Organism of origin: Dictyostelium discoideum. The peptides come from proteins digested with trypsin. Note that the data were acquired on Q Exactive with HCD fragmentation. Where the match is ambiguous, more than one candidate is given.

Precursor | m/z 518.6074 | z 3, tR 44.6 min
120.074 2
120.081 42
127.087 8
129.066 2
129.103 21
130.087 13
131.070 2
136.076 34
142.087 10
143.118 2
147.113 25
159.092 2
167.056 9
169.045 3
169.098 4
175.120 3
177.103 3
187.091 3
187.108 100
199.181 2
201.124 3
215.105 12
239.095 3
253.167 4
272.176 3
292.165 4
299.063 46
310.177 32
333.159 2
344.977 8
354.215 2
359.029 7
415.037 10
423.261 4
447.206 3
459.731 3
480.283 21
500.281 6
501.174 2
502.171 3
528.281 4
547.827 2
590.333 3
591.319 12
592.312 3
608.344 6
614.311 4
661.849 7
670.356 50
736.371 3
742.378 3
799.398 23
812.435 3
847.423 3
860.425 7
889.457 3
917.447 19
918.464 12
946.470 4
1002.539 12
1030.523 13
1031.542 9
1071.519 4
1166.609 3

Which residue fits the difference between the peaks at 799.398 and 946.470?
Peak-to-peak difference 147.072; matches phenylalanine (F), residue mass 147.068.

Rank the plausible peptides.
{"DVLREEGFQGLYK": "very high"}

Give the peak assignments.
147.113 [y_1 +K], 310.177 [y_2 +Y], 423.261 [y_3 +L], 480.283 [y_4 +G], 608.344 [y_5 +Q], 812.435 [y_7 +GF], 670.356 [y_11(2+)], 215.105 [b_2 +DV], 742.378 [b_6], 799.398 [b_7 +G], 946.470 [b_8 +F], 129.103 [y_1-H2O], 130.087 [y_1-NH3], 292.165 [y_2-H2O], 591.319 [y_5-NH3], 661.849 [y_11-NH3(2+)], 614.311 [b_11-NH3(2+)], 187.108 [a_2], 333.159 [int(GFQ)], 528.281 [int(LREE)], 120.081 [immonium F], 136.076 [immonium Y]

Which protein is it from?
Mitochondrial substrate carrier family protein Z (mcfZ, Q54B67), residues 162 to 174.

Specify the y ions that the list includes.
y1, y2, y3, y4, y5, y7 and y11.

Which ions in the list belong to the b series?
b2, b6, b7 and b8.

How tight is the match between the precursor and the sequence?
Calculated m/z: 518.6035; error: +7.6 ppm.